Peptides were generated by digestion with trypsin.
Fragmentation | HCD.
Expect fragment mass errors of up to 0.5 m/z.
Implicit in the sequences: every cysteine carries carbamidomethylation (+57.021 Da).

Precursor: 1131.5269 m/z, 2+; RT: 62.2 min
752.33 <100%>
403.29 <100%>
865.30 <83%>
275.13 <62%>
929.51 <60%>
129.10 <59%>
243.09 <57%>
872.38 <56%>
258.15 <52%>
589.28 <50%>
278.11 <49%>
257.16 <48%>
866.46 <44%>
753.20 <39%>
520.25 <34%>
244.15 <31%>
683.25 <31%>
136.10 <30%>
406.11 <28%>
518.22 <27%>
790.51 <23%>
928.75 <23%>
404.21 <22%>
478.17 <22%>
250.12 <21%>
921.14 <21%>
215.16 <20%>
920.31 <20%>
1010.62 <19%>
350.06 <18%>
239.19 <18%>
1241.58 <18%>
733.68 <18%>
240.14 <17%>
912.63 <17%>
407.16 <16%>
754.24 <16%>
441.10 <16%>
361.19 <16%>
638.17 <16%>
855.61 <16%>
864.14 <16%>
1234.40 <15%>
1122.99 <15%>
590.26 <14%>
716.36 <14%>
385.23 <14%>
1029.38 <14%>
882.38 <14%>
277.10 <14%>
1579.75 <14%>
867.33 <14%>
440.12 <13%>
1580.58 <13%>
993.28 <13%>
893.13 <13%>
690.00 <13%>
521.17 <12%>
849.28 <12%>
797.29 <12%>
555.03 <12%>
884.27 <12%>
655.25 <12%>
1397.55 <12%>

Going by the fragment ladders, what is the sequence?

Precursor: m/z 1131.5269; charge: 2+; neutral mass: 2261.039 Da.

The y ions, taken from the C-terminus, build up from water plus a proton (19.018):
y2 275.13: +256.11 = tentatively K/Q + K/Q
y3 403.29: +128.16 = K/Q
y4 518.22: +114.93 = D
y5 589.28: +71.06 = A
y6 752.33: +163.05 = tentatively Y
y7 865.30: +112.97 = L/I
y? 1241.58: +376.28 = residues left unassigned
y? 1579.75: +338.17 = residues left unassigned
Remainder from the last y ion to MH+: 682.30 = residues left unassigned

In the b series, reading runs from the N-terminus and begins at a proton (1.007):
b2 243.09: +242.08 = possibly E + L/I, or K/Q + N
b3 406.11: +163.02 = Y
b4 520.25: +114.14 = N
b5 683.25: +163.00 = Y
b6 797.29: +114.04 = N
b7 884.27: +86.98 = S
b? 1234.40: +350.13 = residues left unassigned
b? 1397.55: +163.15 = Y

The complement of y 1241.58 lies 137.20 from b 884.27: H
The complement of y 1241.58 lies 212.93 from b 1234.40: possibly G + R, or N + V

Result: [242.08]YNYNSH[212.93]YL[163.05]AD(K/Q)[256.11], incomplete where a mass is shown. Read L as L or I.

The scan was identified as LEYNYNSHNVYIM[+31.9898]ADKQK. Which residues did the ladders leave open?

- LE: calculated 242.127, observed 242.08
- NV: calculated 213.111, observed 212.93
- M[+31.9898]: calculated 163.030, observed 163.05
- QK: calculated 256.154, observed 256.11
Total: 2261.042 Da calculated, 2261.039 Da from the precursor.

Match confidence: probable
Fragment matches: 129.10: y1-H2O; 136.10: imm(Y); 215.16: a2; 243.09: b2; 257.16: y2-H2O; 258.15: y2-NH3; 275.13: y2; 385.23: y3-H2O; 403.29: y3; 404.21: y3 isotope; 406.11: b3; 518.22: y4; 520.25: b4; 521.17: b4 isotope; 589.28: y5; 590.26: y5 isotope; 655.25: a5; 683.25: b5; 690.00: y11^2; 752.33: y6; 753.20: y6 isotope; 790.51: y13^2; 797.29: b6; 865.30: y7; 866.46: y7 isotope; 872.38: y14^2; 884.27: b7; 1010.62: y16^2; 1234.40: b10; 1241.58: y10; 1397.55: b11; 1579.75: y13; 1580.58: y13 isotope